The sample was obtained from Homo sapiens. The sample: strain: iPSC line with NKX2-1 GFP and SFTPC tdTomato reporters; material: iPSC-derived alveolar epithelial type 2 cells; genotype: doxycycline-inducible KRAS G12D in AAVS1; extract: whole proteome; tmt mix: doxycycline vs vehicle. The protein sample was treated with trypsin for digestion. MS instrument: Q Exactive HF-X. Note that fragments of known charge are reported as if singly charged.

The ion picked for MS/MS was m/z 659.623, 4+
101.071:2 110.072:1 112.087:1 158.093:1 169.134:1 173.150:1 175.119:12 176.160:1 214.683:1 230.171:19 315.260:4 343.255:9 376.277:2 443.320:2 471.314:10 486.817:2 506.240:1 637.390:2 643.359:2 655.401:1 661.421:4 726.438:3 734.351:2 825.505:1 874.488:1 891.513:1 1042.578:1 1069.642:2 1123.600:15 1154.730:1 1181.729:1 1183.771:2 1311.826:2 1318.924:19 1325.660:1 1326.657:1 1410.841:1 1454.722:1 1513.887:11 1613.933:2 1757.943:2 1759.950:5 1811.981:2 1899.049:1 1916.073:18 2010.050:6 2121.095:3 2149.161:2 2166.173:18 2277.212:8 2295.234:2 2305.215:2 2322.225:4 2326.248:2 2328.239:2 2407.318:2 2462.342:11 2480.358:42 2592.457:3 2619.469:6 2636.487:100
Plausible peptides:
#1 [TMT6plex]-LQPSAVK[TMT6plex]QSDTMTEK[TMT6plex]ER | high, 99%
Theoretical neutral mass: 2634.4619 Da
Matched intensity: 24%
Protein match: Thyroid receptor-interacting protein 11 (TRIP11, Q15643)
Residues: 360-376
Taxon: Homo sapiens
Fragment ions:
ion	m/z
y1	175.119
y3	661.421
y5	891.513
y7	1123.600
y9	1325.660
b1	343.255
b2	471.314
b4	655.401
b5	726.438
b6	825.505
b11	1613.933
y1-NH3	158.093
y5-NH3	874.488
b4-H2O	637.390
a1	315.260
a2	443.320
immonium Q	101.071
immonium R-NH3	112.087
intact tag	230.171
y9 13C	1326.657